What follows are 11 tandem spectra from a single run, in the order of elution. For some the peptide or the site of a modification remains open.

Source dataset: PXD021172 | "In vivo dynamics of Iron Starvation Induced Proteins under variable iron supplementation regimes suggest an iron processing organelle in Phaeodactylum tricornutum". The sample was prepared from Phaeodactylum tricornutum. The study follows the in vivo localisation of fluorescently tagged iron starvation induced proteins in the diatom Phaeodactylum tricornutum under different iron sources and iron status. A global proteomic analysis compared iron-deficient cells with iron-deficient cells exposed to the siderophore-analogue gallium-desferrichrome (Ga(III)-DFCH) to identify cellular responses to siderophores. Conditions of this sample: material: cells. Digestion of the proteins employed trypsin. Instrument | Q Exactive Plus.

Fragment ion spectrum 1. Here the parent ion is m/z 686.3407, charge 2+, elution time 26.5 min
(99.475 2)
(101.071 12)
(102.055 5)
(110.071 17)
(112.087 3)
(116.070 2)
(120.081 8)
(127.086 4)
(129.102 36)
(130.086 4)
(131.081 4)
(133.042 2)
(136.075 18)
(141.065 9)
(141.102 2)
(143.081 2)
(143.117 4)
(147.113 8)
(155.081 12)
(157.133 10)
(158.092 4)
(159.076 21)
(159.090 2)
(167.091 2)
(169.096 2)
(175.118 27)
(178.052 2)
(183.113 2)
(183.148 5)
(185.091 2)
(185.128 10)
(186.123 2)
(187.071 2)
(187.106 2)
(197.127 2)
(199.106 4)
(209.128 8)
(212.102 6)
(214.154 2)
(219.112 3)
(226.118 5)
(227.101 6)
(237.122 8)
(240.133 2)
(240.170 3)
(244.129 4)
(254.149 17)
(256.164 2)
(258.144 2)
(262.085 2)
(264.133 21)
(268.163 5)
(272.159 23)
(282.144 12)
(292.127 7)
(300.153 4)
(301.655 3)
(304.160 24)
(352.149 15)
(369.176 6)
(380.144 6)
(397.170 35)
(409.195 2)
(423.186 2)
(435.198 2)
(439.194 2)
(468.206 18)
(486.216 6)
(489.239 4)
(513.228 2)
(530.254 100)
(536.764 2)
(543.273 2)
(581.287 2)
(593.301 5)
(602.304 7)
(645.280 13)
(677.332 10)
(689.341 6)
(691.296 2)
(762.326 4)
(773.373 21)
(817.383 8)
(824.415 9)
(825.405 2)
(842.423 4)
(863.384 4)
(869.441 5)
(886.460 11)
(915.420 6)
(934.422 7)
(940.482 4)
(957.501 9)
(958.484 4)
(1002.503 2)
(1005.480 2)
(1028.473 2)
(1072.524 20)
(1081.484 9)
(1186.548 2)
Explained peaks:
| m/z | ion |
|---|---|
| 175.118 | y1 |
| 304.160 | y2 |
| 530.254 | y4 |
| 645.280 | y5 |
| 773.373 | y6 |
| 886.460 | y7 |
| 957.501 | y8 |
| 1072.524 | y9 |
| 536.764 | y9++ |
| 593.301 | y10++ |
| 300.153 | b2 |
| 486.216 | b4 |
| 842.423 | b7 |
| 158.092 | y1-NH3 |
| 513.228 | y4-NH3 |
| 869.441 | y7-NH3 |
| 282.144 | b2-H2O |
| 397.170 | b3-H2O |
| 468.206 | b4-H2O |
| 581.287 | b5-H2O |
| 824.415 | b7-H2O |
| 825.405 | b7-NH3 |
| 159.076 | a1 |
| 272.159 | a2 |
| 677.332 | p-H2O++ |
| 157.133 | int(AI-CO) |
| 185.128 | int(AI) |
| 187.071 | int(DA) |
| 199.106 | int(PE-CO) |
| 227.101 | int(PE) |
| 244.129 | int(KD) |
| 102.055 | imm E |
| 112.087 | imm R-NH3 |
Candidate: E(+57.02)LDAIKDPEER
Conf.: 0.65
Not ruled out: (+57.02)-ELDAIKDPEER, 0.20
Observed mass: 1370.667 Da

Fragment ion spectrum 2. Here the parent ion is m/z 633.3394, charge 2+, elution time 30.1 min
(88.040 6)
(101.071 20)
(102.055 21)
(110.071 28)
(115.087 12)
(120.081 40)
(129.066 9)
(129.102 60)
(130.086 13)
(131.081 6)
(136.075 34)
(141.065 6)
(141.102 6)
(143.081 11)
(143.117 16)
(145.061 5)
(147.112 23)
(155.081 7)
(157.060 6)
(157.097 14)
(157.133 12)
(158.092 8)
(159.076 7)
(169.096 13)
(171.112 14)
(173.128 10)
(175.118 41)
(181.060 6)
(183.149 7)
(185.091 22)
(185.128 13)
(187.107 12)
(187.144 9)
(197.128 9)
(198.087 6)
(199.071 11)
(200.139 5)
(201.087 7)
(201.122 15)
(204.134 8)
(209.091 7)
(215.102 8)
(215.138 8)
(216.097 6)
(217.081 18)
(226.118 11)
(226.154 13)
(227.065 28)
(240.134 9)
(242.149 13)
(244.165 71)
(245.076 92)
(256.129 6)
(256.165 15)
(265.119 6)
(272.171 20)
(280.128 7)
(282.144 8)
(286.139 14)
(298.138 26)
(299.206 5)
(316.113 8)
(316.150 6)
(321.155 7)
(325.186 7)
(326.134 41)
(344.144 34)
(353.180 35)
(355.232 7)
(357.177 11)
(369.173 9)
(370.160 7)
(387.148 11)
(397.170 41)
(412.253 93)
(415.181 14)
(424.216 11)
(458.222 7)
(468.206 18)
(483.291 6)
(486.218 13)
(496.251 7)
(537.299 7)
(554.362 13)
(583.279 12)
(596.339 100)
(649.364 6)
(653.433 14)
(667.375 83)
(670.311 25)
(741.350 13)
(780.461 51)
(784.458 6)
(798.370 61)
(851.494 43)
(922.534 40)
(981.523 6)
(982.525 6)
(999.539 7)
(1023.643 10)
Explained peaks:
| m/z | ion |
|---|---|
| 147.112 | y1 |
| 244.165 | y2 |
| 412.253 | y4 |
| 483.291 | y5 |
| 596.339 | y6 |
| 667.375 | y7 |
| 780.461 | y8 |
| 851.494 | y9 |
| 922.534 | y10 |
| 245.076 | b2 |
| 344.144 | b3 |
| 415.181 | b4 |
| 486.218 | b5 |
| 129.102 | y1-H2O |
| 130.086 | y1-NH3 |
| 226.154 | y2-H2O |
| 227.065 | b2-H2O |
| 326.134 | b3-H2O |
| 397.170 | b4-H2O |
| 468.206 | b5-H2O |
| 102.055 | a1 |
| 217.081 | a2 |
| 316.150 | a3 |
| 458.222 | a5 |
| 115.087 | int(AA-CO) |
| 141.102 | int(AP-CO) |
| 143.081 | int(AA) |
| 143.117 | int(VA-CO) |
| 157.097 | int(AP(+15.99)-CO) |
| 157.133 | int(AL-CO) |
| 169.096 | int(AP) |
| 171.112 | int(VA) |
| 185.091 | int(AP(+15.99)) |
| 185.128 | int(AL) |
| 187.107 | int(DV-CO) |
| 215.102 | int(DV) |
| 240.134 | int(APA) |
| 242.149 | int(VAA) |
| 256.129 | int(AP(+15.99)A) |
| 256.165 | int(AAL) |
| 282.144 | int(P(+15.99)AP) |
| 286.139 | int(DVA) |
| 353.180 | int(AP(+15.99)AP) |
| 355.232 | int(VAAL) |
| 357.177 | int(DVAA) |
| 88.040 | imm D |
Candidate: EDVAALAP(+15.99)APAPK
Conf.: 0.90
Not ruled out: none found
Precursor error: -1.6 ppm; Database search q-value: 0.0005; Observed mass: 1264.664 Da; Stretches of unproven order: E1-D2, P10-A11

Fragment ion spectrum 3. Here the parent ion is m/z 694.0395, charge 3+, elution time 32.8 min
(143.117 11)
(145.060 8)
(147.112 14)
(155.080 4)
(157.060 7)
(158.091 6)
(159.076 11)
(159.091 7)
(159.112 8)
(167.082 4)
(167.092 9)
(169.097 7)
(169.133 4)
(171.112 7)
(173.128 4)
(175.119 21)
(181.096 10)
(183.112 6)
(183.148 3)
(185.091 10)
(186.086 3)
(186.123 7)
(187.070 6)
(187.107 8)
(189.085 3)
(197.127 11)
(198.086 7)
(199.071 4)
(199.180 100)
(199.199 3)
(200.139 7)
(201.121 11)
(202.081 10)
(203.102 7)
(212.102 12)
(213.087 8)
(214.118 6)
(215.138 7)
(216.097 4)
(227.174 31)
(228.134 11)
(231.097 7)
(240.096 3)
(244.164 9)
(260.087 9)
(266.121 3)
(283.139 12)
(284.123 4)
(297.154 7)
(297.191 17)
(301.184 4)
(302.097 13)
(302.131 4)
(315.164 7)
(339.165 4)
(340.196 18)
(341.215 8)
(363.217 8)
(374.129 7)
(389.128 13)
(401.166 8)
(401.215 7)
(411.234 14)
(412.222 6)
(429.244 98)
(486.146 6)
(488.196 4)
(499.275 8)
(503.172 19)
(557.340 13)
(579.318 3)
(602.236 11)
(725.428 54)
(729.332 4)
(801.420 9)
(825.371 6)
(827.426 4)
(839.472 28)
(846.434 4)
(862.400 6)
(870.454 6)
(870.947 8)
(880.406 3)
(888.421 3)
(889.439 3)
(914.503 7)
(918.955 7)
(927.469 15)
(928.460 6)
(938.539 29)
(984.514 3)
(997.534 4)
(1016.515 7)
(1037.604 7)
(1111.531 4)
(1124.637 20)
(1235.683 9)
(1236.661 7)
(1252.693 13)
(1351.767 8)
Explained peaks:
| m/z | ion |
|---|---|
| 147.112 | y1 |
| 429.244 | y4 |
| 557.340 | y5 |
| 725.428 | y7 |
| 363.217 | y7++ |
| 839.472 | y8 |
| 938.539 | y9 |
| 1037.604 | y10 |
| 1124.637 | y11 |
| 1252.693 | y12 |
| 1351.767 | y13 |
| 870.454 | y16++ |
| 927.469 | y17++ |
| 227.174 | b2 |
| 341.215 | b3 |
| 729.332 | b6 |
| 315.164 | y3-NH3 |
| 411.234 | y4-H2O |
| 412.222 | y4-NH3 |
| 1235.683 | y12-NH3 |
| 918.955 | y17-NH3++ |
| 199.180 | a2 |
| 155.080 | int(PG) |
| 158.091 | int(GQ-CO) |
| 159.112 | int(SV-CO) |
| 169.097 | int(PA) |
| 186.086 | int(GQ) |
| 186.123 | int(VN-CO) |
| 187.107 | int(SV) |
| 198.086 | int(QS-H2O) |
| 200.139 | int(AK) |
| 202.081 | int(NS) |
| 212.102 | int(NP) |
| 214.118 | int(VN) |
| 216.097 | int(QS) |
| 228.134 | int(IN) |
| 260.087 | int(SD(+57.02)) |
| 283.139 | int(NPA) |
| 297.191 | int(PAK) |
| 302.097 | int(D(+57.02)E) |
| 374.129 | int(NSD(+57.02)) |
| 389.128 | int(SD(+57.02)E) |
| 401.166 | int(D(+57.02)EV) |
| 488.196 | int(SD(+57.02)EV) |
| 503.172 | int(NSD(+57.02)E) |
| 870.947 | y16++ iso1 |
Candidate: IINSD(+57.02)EVQSVVNPAKPGQK
Conf.: 0.35
Not ruled out: IINSDE(+57.02)VQSVVNPAKPGQK, 0.35
Observed mass: 2079.097 Da

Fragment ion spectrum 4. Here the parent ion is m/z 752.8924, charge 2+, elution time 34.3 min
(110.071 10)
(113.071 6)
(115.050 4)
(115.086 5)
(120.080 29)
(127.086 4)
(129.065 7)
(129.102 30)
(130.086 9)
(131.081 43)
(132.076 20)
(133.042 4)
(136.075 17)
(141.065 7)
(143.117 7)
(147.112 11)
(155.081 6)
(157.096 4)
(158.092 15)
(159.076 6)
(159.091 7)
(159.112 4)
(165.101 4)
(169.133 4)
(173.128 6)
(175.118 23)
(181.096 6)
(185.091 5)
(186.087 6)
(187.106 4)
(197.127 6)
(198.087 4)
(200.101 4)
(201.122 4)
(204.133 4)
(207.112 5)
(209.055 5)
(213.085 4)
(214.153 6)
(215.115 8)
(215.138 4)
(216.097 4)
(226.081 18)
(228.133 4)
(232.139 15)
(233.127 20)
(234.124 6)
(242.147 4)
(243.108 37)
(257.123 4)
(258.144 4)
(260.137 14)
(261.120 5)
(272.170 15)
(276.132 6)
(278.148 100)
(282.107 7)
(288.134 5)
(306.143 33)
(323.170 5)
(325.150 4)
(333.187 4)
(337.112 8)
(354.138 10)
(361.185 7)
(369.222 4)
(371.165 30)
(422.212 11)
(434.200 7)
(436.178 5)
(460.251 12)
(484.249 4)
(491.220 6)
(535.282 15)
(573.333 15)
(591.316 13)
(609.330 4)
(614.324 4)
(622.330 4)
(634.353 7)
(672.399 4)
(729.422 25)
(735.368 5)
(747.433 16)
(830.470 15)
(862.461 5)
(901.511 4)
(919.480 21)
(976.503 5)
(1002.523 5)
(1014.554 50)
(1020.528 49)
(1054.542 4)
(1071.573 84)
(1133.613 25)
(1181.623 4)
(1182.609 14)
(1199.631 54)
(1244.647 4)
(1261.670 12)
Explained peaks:
| m/z | ion |
|---|---|
| 175.118 | y1 |
| 232.139 | y2 |
| 333.187 | y3 |
| 535.282 | y5 |
| 634.353 | y6 |
| 747.433 | y7 |
| 862.461 | y8 |
| 919.480 | y9 |
| 1020.528 | y10 |
| 1133.613 | y11 |
| 1261.670 | y12 |
| 243.108 | b2 |
| 371.165 | b3 |
| 484.249 | b4 |
| 158.092 | y1-NH3 |
| 729.422 | y7-H2O |
| 1002.523 | y10-H2O |
| 1244.647 | y12-NH3 |
| 622.330 | y12-H2O++ |
| 226.081 | b2-NH3 |
| 354.138 | b3-NH3 |
| 215.115 | a2 |
Candidate: NQQITGDLVTTTGR isolated at M+1
Conf.: 0.99
Not ruled out: none found
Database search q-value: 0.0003; Observed mass: 1503.770 Da (M+1 peak); Stretches of unproven order: N1-Q2

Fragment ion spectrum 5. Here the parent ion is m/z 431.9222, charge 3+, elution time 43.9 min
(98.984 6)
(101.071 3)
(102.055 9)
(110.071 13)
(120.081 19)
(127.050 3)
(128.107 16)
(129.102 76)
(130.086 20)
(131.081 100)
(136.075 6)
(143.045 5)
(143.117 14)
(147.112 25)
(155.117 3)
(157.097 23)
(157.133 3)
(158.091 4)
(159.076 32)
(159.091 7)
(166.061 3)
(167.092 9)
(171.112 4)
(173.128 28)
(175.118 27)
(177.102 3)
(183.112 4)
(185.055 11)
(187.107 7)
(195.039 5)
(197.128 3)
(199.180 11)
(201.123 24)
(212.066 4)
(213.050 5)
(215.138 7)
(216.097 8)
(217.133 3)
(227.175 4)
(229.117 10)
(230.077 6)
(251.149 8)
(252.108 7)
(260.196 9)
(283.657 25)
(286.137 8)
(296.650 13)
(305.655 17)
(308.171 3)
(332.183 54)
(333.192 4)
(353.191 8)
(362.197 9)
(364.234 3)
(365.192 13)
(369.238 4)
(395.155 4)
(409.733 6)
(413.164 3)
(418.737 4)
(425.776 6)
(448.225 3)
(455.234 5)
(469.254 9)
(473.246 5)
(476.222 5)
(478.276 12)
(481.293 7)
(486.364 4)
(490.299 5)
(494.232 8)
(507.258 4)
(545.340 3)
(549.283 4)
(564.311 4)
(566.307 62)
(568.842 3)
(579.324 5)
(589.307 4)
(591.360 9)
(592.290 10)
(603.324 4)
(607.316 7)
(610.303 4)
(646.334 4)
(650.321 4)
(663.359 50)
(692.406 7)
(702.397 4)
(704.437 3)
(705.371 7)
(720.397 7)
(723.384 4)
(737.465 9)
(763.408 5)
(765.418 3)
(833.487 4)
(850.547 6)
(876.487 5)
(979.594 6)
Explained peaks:
| m/z | ion |
|---|---|
| 147.112 | y1 |
| 260.196 | y2 |
| 486.364 | y4 |
| 737.465 | y6 |
| 369.238 | y6++ |
| 850.547 | y7 |
| 425.776 | y7++ |
| 979.594 | y8 |
| 490.299 | y8++ |
| 159.076 | b2 |
| 216.097 | b3 |
| 129.102 | y1-H2O |
| 130.086 | y1-NH3 |
| 481.293 | y8-H2O++ |
| 131.081 | a2 |
| 286.137 | int(GVE) |
| 365.192 | int(LGH(+57.02)) |
| 478.276 | int(LGH(+57.02)I) |
| 494.232 | int(ELGH(+57.02)) |
| 102.055 | imm E |
| 110.071 | imm H |
Candidate: SAGVELGH(+57.02)ILLK
Conf.: 0.75
Not ruled out: none found
Observed mass: 1292.745 Da

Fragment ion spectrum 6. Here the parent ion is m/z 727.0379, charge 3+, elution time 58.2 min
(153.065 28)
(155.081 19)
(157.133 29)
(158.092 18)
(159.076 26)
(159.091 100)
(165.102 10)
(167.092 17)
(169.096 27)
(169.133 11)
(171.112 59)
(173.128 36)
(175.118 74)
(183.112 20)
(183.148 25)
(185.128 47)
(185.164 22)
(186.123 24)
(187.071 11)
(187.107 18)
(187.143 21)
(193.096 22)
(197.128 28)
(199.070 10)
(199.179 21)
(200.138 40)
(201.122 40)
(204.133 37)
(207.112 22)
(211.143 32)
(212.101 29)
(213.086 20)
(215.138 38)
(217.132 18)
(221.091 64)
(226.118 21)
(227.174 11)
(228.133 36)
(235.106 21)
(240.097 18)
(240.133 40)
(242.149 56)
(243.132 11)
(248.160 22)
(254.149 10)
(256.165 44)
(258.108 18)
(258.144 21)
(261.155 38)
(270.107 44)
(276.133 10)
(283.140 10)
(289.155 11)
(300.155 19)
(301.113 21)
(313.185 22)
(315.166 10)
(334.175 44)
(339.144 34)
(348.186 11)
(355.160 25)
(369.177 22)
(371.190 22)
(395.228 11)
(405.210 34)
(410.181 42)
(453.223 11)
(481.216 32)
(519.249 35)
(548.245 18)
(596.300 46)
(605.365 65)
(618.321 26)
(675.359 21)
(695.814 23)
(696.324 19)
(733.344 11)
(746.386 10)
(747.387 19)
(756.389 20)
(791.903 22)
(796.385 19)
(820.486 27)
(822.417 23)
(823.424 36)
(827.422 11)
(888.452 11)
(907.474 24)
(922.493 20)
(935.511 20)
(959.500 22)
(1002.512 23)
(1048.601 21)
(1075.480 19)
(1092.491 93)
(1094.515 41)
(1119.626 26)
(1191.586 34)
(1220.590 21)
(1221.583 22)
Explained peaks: none made
Candidate: unassigned
Observed mass: 2178.092 Da

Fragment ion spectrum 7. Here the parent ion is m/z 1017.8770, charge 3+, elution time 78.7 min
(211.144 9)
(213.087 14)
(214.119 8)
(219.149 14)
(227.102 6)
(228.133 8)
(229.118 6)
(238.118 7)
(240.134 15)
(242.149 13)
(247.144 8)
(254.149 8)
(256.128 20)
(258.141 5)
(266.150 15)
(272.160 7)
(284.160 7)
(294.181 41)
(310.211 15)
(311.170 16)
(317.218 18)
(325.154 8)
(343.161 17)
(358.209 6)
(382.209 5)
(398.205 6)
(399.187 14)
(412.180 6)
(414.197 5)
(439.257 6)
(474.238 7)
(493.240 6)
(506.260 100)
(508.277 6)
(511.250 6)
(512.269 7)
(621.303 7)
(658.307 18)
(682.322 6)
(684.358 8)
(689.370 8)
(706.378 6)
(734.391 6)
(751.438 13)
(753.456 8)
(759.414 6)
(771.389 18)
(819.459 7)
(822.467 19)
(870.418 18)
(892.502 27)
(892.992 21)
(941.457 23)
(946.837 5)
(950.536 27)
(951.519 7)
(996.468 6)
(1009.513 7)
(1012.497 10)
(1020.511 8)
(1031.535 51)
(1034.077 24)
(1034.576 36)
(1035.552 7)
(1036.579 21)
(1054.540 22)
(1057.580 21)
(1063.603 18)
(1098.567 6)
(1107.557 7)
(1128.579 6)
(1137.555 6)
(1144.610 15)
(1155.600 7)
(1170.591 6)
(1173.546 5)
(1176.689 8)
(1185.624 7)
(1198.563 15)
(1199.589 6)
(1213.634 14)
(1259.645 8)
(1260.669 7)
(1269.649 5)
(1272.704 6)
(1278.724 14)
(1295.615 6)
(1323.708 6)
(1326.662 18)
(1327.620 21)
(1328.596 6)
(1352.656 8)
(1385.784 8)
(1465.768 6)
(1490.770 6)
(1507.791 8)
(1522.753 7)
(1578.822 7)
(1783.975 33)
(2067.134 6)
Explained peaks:
| m/z | ion |
|---|---|
| 294.181 | y2 |
| 506.260 | y4 |
| 706.378 | y6 |
| 819.459 | y7 |
| 1031.535 | y9 |
| 1144.610 | y10 |
| 1272.704 | y11 |
| 1385.784 | y12 |
| 1783.975 | y16 |
| 892.502 | y16++ |
| 2067.134 | y19 |
| 1034.077 | y19++ |
| 214.119 | b3 |
| 311.170 | b4 |
| 382.209 | b5 |
| 238.118 | int(PAS-H2O) |
| 240.134 | int(AAP) |
| 256.128 | int(PAS) |
| 266.150 | int(PSV-H2O) |
| 284.160 | int(PSV) |
| 343.161 | int(PASS) |
| 399.187 | int(PSVD) |
| 439.257 | int(VELP) |
| 512.269 | int(PSVDL) |
| 1034.576 | y19++ iso1 |
Candidate: AAAPASSSVELPSVPSVDLKLPDISIPDFK isolated at M+1
Conf.: 0.90
Not ruled out: none found
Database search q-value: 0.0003; Observed mass: 3050.609 Da (M+1 peak); Stretches of unproven order: S6-L11, P12-V14, P15-D18, P22-D23, S25-I26, P27-D28, F29-K30

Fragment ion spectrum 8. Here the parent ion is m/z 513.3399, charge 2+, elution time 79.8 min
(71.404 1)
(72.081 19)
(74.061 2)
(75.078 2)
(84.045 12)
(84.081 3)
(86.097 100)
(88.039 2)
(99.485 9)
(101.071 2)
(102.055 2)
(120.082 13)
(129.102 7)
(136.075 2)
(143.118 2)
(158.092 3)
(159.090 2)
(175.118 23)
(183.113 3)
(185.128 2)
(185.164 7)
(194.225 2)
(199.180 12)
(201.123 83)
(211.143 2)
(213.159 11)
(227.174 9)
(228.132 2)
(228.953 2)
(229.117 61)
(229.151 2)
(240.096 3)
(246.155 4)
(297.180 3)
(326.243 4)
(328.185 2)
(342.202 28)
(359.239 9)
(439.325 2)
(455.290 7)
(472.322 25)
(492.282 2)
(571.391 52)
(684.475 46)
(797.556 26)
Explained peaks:
| m/z | ion |
|---|---|
| 175.118 | y1 |
| 246.155 | y2 |
| 359.239 | y3 |
| 472.322 | y4 |
| 571.391 | y5 |
| 684.475 | y6 |
| 797.556 | y7 |
| 229.117 | b2 |
| 342.202 | b3 |
| 158.092 | y1-NH3 |
| 88.039 | a1 |
| 201.123 | a2 |
| 185.128 | int(LA) |
| 185.164 | int(IV-CO) |
| 199.180 | int(LL-CO) |
| 213.159 | int(IV) |
| 227.174 | int(LL) |
| 326.243 | int(LIV) |
| 439.325 | int(LLIV) |
| 72.081 | imm V |
| 86.097 | imm L/I |
Candidate: DLLIVLLAR
Conf.: 0.75
Not ruled out: none found
Observed mass: 1024.665 Da

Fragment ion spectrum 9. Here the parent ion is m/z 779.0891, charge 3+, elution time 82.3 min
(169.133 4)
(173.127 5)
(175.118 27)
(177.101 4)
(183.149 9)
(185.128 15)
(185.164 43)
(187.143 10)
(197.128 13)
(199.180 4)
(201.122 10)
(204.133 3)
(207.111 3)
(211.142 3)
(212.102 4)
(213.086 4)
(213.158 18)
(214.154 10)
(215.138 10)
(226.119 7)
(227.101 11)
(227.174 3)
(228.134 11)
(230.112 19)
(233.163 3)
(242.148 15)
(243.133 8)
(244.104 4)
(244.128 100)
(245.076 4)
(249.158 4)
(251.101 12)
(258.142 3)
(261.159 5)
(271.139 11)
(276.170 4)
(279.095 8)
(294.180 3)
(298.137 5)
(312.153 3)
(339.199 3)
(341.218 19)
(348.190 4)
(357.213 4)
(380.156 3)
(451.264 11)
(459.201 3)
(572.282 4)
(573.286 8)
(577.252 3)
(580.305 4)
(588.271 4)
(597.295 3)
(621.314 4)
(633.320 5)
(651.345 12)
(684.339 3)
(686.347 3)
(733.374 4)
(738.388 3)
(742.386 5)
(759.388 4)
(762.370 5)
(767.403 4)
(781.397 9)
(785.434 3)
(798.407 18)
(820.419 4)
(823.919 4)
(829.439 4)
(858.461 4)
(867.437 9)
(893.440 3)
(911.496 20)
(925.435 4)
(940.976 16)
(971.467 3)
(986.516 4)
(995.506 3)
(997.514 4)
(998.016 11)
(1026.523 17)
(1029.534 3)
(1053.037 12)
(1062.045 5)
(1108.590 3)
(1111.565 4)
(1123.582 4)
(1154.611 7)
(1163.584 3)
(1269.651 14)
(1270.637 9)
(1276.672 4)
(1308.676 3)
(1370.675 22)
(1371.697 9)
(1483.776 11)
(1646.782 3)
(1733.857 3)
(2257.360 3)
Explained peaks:
| m/z | ion |
|---|---|
| 175.118 | y1 |
| 451.264 | y3 |
| 580.305 | y4 |
| 651.345 | y5 |
| 798.407 | y6 |
| 911.496 | y7 |
| 1026.523 | y8 |
| 1154.611 | y9 |
| 1269.651 | y10 |
| 1370.675 | y11 |
| 1483.776 | y12 |
| 742.386 | y12++ |
| 823.919 | y13++ |
| 1733.857 | y14 |
| 867.437 | y14++ |
| 940.976 | y15++ |
| 997.514 | y16++ |
| 213.158 | b2 |
| 341.218 | b3 |
| 781.397 | y6-NH3 |
| 733.374 | y12-H2O++ |
| 1053.037 | y17-NH3++ |
| 1163.584 | b10-NH3 |
| 185.164 | a2 |
| 348.190 | int(LFS) |
| 357.213 | int(KDL) |
| 998.016 | y16++ iso1 |
Candidate: IVQLFSYLTDKDLFAEIYR isolated at M+1
Conf.: 0.99
Not ruled out: none found
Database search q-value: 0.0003; Observed mass: 2334.245 Da (M+1 peak); Stretches of unproven order: I1-V2, I17-Y18

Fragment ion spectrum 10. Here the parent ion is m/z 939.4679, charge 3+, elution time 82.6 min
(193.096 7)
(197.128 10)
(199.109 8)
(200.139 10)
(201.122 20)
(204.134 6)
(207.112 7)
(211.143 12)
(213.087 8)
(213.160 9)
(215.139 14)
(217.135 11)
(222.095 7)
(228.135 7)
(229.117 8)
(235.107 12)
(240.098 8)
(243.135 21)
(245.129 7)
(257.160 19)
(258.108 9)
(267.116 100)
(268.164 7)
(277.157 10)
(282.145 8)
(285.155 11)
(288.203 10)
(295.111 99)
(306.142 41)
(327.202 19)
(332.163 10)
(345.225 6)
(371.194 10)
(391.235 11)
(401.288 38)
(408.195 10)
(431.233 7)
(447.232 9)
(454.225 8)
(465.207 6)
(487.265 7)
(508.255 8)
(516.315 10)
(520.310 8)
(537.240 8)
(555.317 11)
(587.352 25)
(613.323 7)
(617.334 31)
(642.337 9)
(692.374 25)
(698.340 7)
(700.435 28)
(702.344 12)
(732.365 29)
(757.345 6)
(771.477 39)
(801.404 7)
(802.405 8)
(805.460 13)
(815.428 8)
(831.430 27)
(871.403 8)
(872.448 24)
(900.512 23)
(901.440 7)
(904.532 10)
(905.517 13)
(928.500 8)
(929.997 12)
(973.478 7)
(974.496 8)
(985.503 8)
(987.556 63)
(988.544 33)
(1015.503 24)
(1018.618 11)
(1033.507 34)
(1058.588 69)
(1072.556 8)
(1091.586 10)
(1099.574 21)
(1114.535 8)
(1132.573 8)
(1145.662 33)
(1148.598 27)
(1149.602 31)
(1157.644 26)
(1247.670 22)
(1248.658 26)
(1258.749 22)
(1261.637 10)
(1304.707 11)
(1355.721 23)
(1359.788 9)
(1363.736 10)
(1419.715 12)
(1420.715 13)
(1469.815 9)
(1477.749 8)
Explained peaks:
| m/z | ion |
|---|---|
| 288.203 | y2 |
| 401.288 | y3 |
| 516.315 | y4 |
| 587.352 | y5 |
| 700.435 | y6 |
| 771.477 | y7 |
| 900.512 | y8 |
| 987.556 | y9 |
| 1058.588 | y10 |
| 1157.644 | y11 |
| 1304.707 | y12 |
| 1419.715 | y13 |
| 929.997 | y17++ |
| 295.111 | b2 |
| 408.195 | b3 |
| 537.240 | b4 |
| 1355.721 | y13-CH4SO |
| 985.503 | y18-H2O++ |
| 267.116 | a2 |
| 327.202 | int(PTK) |
| 371.194 | int(IEQ) |
| 555.317 | int(PTKID) |
| 1420.715 | y13 iso1 |
Candidate: MYIEQYEPTKIDM(+15.99)VASEALADLIR isolated at M+1
Conf.: 0.95
Not ruled out: none found
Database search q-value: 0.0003; Observed mass: 2815.382 Da (M+1 peak); Stretches of unproven order: M1-Y2, Q5-E7, P8-I11, I23-R24

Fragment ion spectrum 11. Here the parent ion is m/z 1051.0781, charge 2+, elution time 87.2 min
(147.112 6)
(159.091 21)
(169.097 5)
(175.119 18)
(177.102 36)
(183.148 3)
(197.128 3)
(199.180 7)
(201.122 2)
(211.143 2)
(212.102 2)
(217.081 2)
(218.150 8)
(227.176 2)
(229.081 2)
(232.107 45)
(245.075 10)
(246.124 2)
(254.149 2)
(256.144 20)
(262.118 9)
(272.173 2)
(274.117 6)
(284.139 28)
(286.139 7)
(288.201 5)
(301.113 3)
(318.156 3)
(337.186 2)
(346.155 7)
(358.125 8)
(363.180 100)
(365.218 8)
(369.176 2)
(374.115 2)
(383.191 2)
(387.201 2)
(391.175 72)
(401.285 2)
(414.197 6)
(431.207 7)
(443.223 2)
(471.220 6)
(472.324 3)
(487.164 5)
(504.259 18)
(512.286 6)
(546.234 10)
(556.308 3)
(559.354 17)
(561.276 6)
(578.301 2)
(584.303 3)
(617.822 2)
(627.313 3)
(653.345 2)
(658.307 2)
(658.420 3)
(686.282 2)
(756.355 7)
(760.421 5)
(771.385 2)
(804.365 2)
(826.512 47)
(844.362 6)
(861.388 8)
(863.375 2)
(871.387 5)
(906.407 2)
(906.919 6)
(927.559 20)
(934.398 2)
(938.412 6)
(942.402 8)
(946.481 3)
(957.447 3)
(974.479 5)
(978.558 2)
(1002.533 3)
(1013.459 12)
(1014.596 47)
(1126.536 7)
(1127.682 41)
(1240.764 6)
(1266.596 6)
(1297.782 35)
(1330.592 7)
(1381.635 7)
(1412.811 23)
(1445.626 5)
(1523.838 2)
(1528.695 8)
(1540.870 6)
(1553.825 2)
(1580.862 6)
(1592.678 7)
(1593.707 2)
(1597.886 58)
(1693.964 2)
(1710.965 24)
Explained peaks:
| m/z | ion |
|---|---|
| 175.119 | y1 |
| 288.201 | y2 |
| 401.285 | y3 |
| 472.324 | y4 |
| 559.354 | y5 |
| 658.420 | y6 |
| 826.512 | y8 |
| 927.559 | y9 |
| 1014.596 | y10 |
| 1127.682 | y11 |
| 1240.764 | y12 |
| 1297.782 | y13 |
| 1412.811 | y14 |
| 1540.870 | y15 |
| 1597.886 | y16 |
| 1710.965 | y17 |
| 391.175 | b2 |
| 504.259 | b3 |
| 561.276 | b4 |
| 804.365 | b6 |
| 861.388 | b7 |
| 974.479 | b8 |
| 1523.838 | y15-NH3 |
| 1580.862 | y16-NH3 |
| 1693.964 | y17-NH3 |
| 844.362 | b7-NH3 |
| 957.447 | b8-NH3 |
| 177.102 | a1 |
| 363.180 | a2 |
| 946.481 | a8 |
| 169.097 | int(PA) |
| 199.180 | int(LL-CO) |
| 201.122 | int(LS) |
| 227.176 | int(LL) |
| 286.139 | int(DGL) |
| 301.113 | int(GQD) |
| 414.197 | int(IGQD) |
| 159.091 | imm W |
Candidate: (+57.02)-FWIGQDGLLSTPAVSAIIR
Conf.: 0.65
Not ruled out: none found
Observed mass: 2100.142 Da